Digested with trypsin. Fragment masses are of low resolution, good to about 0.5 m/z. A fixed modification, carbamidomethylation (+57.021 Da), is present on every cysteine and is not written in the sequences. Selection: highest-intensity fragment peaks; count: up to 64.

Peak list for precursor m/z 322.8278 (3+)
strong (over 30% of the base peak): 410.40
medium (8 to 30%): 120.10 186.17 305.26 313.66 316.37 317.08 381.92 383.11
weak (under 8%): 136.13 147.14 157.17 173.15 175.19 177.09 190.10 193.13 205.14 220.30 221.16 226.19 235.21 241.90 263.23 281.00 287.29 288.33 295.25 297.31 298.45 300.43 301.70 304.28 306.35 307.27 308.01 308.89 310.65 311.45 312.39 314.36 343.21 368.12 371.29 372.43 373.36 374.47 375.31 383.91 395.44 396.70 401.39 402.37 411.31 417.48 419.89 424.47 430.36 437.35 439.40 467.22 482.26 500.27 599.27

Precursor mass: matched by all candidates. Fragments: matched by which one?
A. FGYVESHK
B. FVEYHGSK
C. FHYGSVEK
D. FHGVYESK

A, sequence FGYVESHK.

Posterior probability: 0.99
Peak assignments: immonium F 120.10; immonium Y 136.13; y3++ 186.17; b2 205.14; prec-H2O+++ 317.08; b3 368.12; y3 371.29; y3 isotope 372.43; y6++ 381.92; y7++ 410.40; b4 467.22; y4 500.27; y5 599.27